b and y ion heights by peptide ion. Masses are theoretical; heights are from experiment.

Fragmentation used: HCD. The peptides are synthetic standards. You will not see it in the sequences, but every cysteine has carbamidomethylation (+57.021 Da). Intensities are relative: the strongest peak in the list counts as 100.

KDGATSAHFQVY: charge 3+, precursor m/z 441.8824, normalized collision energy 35
(915.432 12%) [b9]; (768.363 17%) [b8]; (631.305 16%) [b7]; (571.783 2%) [b11 2+]; (560.267 1%) [b6]; (522.249 44%) [b10 2+]; (473.235 2%) [b5]; (458.220 33%) [b9 2+];
(384.685 65%) [b8 2+]; (372.188 4%) [b4]; (281.150 4%) [y2]; (244.129 6%) [b2]; (182.081 100%) [y1]

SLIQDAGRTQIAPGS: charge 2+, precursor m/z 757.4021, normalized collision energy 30
(1313.681 1%) [y13]; (1254.680 61%) [b12]; (1200.597 8%) [y12]; (1183.643 16%) [b11]; (1072.538 9%) [y11]; (1070.559 9%) [b10]; (957.511 5%) [y10]; (942.500 3%) [b9];
(886.474 5%) [y9]; (841.453 3%) [b8]; (829.453 1%) [y8]; (628.330 1%) [b6]; (592.325 2%) [b11 2+]; (557.293 1%) [b5]; (535.783 6%) [b10 2+]; (471.754 1%) [b9 2+];
(331.161 19%) [y4]; (314.207 5%) [b3]; (260.124 100%) [y3]; (201.123 11%) [b2]

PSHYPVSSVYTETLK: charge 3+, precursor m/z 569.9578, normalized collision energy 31
(1126.599 2%) [y10]; (1027.531 32%) [y9]; (940.499 15%) [y8]; (855.400 22%) [b8]; (853.467 20%) [y7]; (768.367 8%) [b7]; (754.398 100%) [y6]; (681.336 19%) [b6];
(612.330 1%) [y11 2+]; (591.335 43%) [y5]; (582.267 7%) [b5]; (490.287 11%) [y4]; (485.214 53%) [b4]; (428.203 10%) [b8 2+]; (384.687 5%) [b7 2+]; (377.703 10%) [y6 2+];
(361.245 12%) [y3]; (341.171 17%) [b6 2+]; (322.151 11%) [b3]; (291.637 18%) [b5 2+]; (260.197 5%) [y2]; (243.111 2%) [b4 2+]; (185.092 2%) [b2]; (147.113 7%) [y1]

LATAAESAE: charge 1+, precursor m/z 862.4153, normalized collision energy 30
(715.362 27%) [b8]; (678.294 18%) [y7]; (644.325 37%) [b7]; (577.246 18%) [y6]; (557.293 65%) [b6]; (506.209 39%) [y5]; (435.172 25%) [y4]; (428.250 83%) [b5];
(357.213 100%) [b4]; (306.130 46%) [y3]; (286.176 75%) [b3]; (219.098 38%) [y2]; (185.128 37%) [b2]; (148.060 44%) [y1]

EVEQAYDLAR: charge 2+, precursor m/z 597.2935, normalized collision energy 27
(965.469 60%) [y8]; (836.426 46%) [y7]; (708.367 100%) [y6]; (637.330 100%) [y5]; (557.257 8%) [b5]; (532.772 2%) [y9 2+]; (486.219 5%) [b4]; (483.238 10%) [y8 2+];
(474.267 71%) [y4]; (418.717 9%) [y7 2+]; (359.240 37%) [y3]; (358.161 12%) [b3]; (354.687 3%) [y6 2+]; (319.169 4%) [y5 2+]; (246.156 28%) [y2]; (229.118 40%) [b2];
(175.119 15%) [y1]

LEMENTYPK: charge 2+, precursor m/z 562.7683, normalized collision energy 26
(1011.445 24%) [y8]; (882.403 100%) [y7]; (751.362 20%) [y6]; (622.320 10%) [y5]; (508.277 3%) [y4]; (441.705 7%) [y7 2+]; (407.229 5%) [y3]; (374.174 2%) [b3];
(244.166 20%) [y2]; (243.134 54%) [b2]; (147.113 2%) [y1]

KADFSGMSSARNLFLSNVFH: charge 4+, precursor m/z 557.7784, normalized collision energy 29
(863.441 3%) [y7]; (824.361 2%) [b8]; (813.409 13%) [b15 2+]; (756.867 78%) [b14 2+]; (746.389 40%) [y13 2+]; (737.329 13%) [b7]; (716.373 35%) [y6]; (702.873 17%) [y12 2+];
(683.333 100%) [b13 2+]; (659.357 4%) [y11 2+]; (626.791 47%) [b12 2+]; (623.838 2%) [y10 2+]; (606.288 33%) [b6]; (603.289 66%) [y5]; (571.619 1%) [b16 3+]; (569.769 2%) [b11 2+];
(549.267 7%) [b5]; (516.257 15%) [y4]; (462.235 3%) [b4]; (455.891 4%) [b13 3+]; (412.684 3%) [b8 2+]; (402.214 8%) [y3]; (358.690 5%) [y6 2+]; (315.166 4%) [b3];
(303.145 27%) [y2]; (302.148 6%) [y5 2+]; (275.137 1%) [b5 2+]; (156.077 50%) [y1]

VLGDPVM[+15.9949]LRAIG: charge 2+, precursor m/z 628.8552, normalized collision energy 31
(1157.635 10%) [y11]; (1068.587 4%) [b10]; (1044.551 62%) [y10]; (987.529 7%) [y9]; (872.502 100%) [y8]; (775.449 7%) [y7]; (676.381 13%) [y6]; (591.339 3%) [b11 2+];
(579.321 6%) [y11 2+]; (534.797 5%) [b10 2+]; (529.346 6%) [y5]; (522.779 2%) [y10 2+]; (494.268 6%) [y9 2+]; (436.755 50%) [y8 2+]; (416.262 6%) [y4]; (385.208 22%) [b4];
(270.181 10%) [b3]; (213.160 60%) [b2]; (189.123 5%) [y2]

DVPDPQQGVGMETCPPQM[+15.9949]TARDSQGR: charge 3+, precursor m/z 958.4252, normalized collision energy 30
(1330.087 12%) [y24 2+]; (1281.560 7%) [y23 2+]; (1224.047 37%) [y22 2+]; (1175.520 5%) [y21 2+]; (1111.491 36%) [y20 2+]; (1047.462 69%) [y19 2+]; (1018.951 19%) [y18 2+]; (969.417 100%) [y17 2+];
(940.906 13%) [y16 2+]; (936.442 4%) [b9]; (875.386 19%) [y15 2+]; (837.374 4%) [b8]; (810.865 16%) [y14 2+]; (780.352 4%) [b7]; (760.341 8%) [y13 2+]; (680.325 32%) [y12 2+];
(631.799 3%) [y11 2+]; (562.258 3%) [y5]; (447.231 21%) [y4]; (445.726 3%) [y8 2+]; (215.103 12%) [b2]; (175.119 3%) [y1]